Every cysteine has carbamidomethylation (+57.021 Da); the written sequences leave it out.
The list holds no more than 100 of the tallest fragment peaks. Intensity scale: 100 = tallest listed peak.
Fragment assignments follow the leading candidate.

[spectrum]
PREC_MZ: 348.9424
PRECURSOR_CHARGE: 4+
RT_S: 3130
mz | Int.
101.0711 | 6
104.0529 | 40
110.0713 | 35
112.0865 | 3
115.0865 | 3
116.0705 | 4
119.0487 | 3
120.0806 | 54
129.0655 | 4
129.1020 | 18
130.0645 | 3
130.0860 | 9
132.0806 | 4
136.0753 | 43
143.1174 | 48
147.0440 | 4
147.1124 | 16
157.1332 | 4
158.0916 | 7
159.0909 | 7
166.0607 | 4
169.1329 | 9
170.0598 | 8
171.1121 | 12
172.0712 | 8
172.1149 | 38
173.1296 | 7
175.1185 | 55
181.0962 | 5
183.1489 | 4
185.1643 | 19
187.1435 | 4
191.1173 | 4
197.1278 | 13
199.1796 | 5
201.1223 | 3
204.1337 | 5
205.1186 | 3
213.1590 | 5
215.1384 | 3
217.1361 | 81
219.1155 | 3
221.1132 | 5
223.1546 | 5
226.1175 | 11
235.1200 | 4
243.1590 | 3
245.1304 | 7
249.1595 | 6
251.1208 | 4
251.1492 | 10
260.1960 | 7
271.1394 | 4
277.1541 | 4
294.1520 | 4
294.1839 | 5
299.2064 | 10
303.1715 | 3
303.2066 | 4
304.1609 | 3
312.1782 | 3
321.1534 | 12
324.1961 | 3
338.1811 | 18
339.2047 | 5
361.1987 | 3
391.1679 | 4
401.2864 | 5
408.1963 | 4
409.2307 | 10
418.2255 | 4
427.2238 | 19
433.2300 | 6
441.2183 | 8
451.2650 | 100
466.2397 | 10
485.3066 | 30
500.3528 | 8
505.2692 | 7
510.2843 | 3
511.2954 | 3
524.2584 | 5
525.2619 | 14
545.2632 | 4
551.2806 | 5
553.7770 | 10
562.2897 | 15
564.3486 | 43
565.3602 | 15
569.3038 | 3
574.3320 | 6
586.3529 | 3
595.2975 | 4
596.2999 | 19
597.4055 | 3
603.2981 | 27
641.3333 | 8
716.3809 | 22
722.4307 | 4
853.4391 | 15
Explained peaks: 175.1185 -> y1 | 143.1174 -> a2 | 136.0753 -> Y immonium | 110.0713 -> H immonium | 603.2981 -> y4 | 716.3809 -> y5 | 427.2238 -> y6²⁺ | 853.4391 -> y6 | 562.2897 -> y9²⁺ | 171.1121 -> b2 | 466.2397 -> y3 | 553.7770 -> y9-NH3²⁺ | 158.0916 -> y1-NH3 | 505.2692 -> y8²⁺ | 101.0711 -> Q immonium | 408.1963 -> internal NGVH | 271.1394 -> internal VNG | 112.0865 -> R-NH3 immonium
Candidate sequences:
- VAVNGVHLHYQR (confident)
PTMs: none | Precursor mass error: -1.2 ppm | Cleavages seen: 8 of 11 | Protein's organism: Mus musculus

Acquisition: Origin (species): Mus musculus. Proteins were subjected to digestion with trypsin. The peptide ions were fragmented by HCD; the mass spectrometer was Q Exactive Plus.